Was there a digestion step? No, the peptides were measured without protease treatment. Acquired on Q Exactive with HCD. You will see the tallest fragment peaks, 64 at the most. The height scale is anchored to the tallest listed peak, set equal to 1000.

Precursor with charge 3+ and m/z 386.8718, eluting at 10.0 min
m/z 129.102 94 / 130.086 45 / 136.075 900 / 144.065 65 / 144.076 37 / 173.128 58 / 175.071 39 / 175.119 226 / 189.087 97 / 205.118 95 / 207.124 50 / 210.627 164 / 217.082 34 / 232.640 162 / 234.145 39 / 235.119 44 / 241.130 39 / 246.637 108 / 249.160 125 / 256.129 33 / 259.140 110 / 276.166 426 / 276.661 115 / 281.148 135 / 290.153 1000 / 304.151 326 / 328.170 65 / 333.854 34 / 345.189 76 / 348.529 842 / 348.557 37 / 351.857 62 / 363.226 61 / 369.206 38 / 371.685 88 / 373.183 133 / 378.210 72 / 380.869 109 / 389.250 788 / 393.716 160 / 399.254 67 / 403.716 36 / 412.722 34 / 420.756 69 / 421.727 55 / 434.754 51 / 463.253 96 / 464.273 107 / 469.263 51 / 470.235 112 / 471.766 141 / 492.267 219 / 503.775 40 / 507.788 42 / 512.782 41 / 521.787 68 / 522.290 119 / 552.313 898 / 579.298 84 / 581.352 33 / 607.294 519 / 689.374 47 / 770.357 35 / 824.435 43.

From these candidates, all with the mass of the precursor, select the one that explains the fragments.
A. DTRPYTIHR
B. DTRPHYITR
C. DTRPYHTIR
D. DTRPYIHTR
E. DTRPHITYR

(B)

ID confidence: 99%
Ion assignments: 175.119 (y1) | 276.166 (y2) | 389.250 (y3) | 552.313 (y4) | 276.661 (y4++) | 689.374 (y5) | 345.189 (y5++) | 393.716 (y6++) | 471.766 (y7++) | 522.290 (y8++) | 348.529 (y8+++) | 217.082 (b2) | 373.183 (b3) | 470.235 (b4) | 607.294 (b5) | 304.151 (b5++) | 770.357 (b6) | 259.140 (y2-NH3) | 463.253 (y7-NH3++) | 189.087 (a2) | 579.298 (a5) | 380.869 (precursor-H2O+++) | 207.124 (int(PH-CO)) | 235.119 (int(PH)) | 492.267 (int(TRPH)) | 136.075 (Y immonium)